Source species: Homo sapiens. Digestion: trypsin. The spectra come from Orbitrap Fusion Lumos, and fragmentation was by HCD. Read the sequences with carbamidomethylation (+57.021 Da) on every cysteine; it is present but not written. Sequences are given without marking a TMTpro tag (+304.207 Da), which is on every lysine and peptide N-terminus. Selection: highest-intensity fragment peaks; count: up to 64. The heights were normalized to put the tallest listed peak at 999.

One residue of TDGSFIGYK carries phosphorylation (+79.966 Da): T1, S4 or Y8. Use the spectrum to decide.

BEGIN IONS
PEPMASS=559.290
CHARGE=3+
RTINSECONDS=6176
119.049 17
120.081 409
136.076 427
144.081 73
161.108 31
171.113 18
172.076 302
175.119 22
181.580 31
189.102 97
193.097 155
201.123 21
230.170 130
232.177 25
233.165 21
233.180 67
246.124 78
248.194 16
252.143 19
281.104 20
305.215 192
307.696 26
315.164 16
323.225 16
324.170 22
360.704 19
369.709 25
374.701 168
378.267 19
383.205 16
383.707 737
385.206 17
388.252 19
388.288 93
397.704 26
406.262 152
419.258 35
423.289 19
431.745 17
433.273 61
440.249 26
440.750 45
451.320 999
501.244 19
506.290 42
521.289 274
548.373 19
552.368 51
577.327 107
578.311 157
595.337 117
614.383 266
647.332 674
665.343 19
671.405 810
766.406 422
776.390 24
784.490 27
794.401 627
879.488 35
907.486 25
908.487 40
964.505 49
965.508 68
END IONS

TDGS[+79.9663]FIGYK, modified at S4. Supporting ion data: b1 at 406.262, b2 at 521.289 and b3 at 578.311. Fit: S4, not T1. For y2 at 614.383, y3 at 671.405 and y4 at 784.490, S4 gives a match and placement on Y8 gives none.

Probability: 99%
Peak annotations:
| m/z | ion |
|---|---|
| 451.320 | y1 |
| 614.383 | y2 |
| 307.696 | y2++ |
| 671.405 | y3 |
| 784.490 | y4 |
| 406.262 | b1 |
| 521.289 | b2 |
| 578.311 | b3 |
| 647.332 | b4-H3PO4 |
| 794.401 | b5-H3PO4 |
| 907.486 | b6-H3PO4 |
| 964.505 | b7-H3PO4 |
| 378.267 | a1 |
| 171.113 | int IG |
| 120.081 | immonium F |
| 136.076 | immonium Y |
| 305.215 | whole tag |